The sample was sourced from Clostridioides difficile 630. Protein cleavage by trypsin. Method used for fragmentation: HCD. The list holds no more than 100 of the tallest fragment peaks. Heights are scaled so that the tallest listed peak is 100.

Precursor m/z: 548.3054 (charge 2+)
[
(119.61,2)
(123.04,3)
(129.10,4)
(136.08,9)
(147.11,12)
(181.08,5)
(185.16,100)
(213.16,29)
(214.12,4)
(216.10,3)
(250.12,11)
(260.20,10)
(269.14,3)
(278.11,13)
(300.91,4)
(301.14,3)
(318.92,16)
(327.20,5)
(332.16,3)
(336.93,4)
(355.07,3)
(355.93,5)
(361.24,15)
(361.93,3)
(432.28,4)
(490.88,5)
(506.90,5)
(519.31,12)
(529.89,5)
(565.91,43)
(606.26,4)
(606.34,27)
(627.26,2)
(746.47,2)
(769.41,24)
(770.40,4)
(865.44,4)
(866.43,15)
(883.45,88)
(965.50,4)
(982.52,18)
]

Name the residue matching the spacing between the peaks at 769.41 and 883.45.
The gap comes to 114.04. The residue that fits is asparagine (N), residue mass 114.04.

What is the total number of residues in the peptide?
It contains 10 residues.

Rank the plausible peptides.
  IVNYSSATLK (prob. 0.99)

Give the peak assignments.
{"y1 +K": 147.11, "y2 +L": 260.20, "y3 +T": 361.24, "y4 +A": 432.28, "y5 +S": 519.31, "y6 +S": 606.34, "y7 +Y": 769.41, "y8 +N": 883.45, "y9 +V": 982.52, "b2 +IV": 213.16, "b3 +N": 327.20, "y1-H2O": 129.10, "y8-H2O": 865.44, "y8-NH3": 866.43, "y9-NH3": 965.50, "a2": 185.16, "internal VN": 214.12, "internal NY-CO": 250.12, "internal NY": 278.11, "immonium Y": 136.08}

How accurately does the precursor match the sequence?
The error is -0.8 ppm relative to the theoretical m/z of 548.3059.

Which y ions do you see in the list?
y1, y2, y3, y4, y5, y6, y7, y8 and y9.

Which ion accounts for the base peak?
The peak at m/z 185.16 is the ion a2, which here means the first 2 residues (IV), charge 1+, minus CO.